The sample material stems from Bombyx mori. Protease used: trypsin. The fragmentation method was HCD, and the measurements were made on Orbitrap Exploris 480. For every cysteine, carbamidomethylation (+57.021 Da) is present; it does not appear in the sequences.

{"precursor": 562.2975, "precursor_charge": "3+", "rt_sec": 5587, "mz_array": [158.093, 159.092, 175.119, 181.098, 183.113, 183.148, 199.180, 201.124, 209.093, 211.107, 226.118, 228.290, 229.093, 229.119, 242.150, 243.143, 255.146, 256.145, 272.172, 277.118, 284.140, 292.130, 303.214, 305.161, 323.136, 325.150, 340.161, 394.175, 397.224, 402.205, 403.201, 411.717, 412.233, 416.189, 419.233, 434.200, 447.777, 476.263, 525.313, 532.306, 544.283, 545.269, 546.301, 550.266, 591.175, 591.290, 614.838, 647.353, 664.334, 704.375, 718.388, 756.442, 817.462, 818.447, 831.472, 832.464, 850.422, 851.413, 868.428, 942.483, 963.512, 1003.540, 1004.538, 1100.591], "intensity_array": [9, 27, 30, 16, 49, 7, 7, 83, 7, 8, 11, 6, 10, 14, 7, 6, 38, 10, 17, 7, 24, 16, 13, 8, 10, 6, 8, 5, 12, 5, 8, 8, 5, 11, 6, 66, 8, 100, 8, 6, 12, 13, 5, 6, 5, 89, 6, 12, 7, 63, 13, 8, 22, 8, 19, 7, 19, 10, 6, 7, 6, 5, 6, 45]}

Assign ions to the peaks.
175.12 is y1 | 272.17 is y2 | 476.26 is y4 | 591.29 is y5 | 704.38 is y6 | 817.46 is y7 | 1003.54 is y8 | 1100.59 is y9 | 229.12 is b2 | 868.43 is b7 | 158.09 is y1-NH3 | 255.15 is y2-NH3 | 211.11 is b2-H2O | 325.15 is b3-H2O | 850.42 is b7-H2O | 851.41 is b7-NH3 | 963.51 is b8-H2O | 201.12 is a2 | 229.09 is NN internal | 243.14 is NK internal | 256.15 is PW-CO internal | 284.14 is PW internal | 397.22 is PWL internal | 412.23 is KPW internal | 159.09 is W immonium | 1004.54 is y8 isotope

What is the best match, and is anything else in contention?
EVNNKPWLLDGFPR [99%]

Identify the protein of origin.
GTP:AMP phosphotransferase, mitochondrial (Adk3, A0A8R1WGD4), residues 81 to 94.

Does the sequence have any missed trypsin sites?
No missed cleavages.